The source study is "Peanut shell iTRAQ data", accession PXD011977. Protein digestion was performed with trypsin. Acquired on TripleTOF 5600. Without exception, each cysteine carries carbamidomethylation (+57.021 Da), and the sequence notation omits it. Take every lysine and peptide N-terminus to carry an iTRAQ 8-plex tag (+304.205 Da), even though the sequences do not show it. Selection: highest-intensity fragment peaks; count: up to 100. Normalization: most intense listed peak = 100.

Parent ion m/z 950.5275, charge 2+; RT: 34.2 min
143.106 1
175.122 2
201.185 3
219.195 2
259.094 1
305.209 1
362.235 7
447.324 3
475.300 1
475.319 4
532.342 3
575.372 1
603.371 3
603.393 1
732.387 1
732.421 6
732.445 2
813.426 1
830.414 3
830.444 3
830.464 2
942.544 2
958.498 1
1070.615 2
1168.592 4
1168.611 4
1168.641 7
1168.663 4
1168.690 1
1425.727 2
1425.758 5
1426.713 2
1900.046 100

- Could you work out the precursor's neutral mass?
  Applying (m/z − 1.00728) × 2 yields 1899.040 Da.

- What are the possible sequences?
  GIGAEPIQPLWCVR - confident

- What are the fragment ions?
  175.122 (y1+), 362.235 (b1+), 447.324 (a2+), 475.319 (b2+), 532.342 (b3+), 603.371 (b4+), 732.421 (b5+), 830.444 (y6+), 942.544 (b7+), 958.498 (y7+), 1070.615 (b8+), 1168.641 (y9+), 1425.727 (y12+), 1900.046 (precursor+)

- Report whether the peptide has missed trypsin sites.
  Count: 0.

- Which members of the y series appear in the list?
  y1, y6, y7, y9 and y12.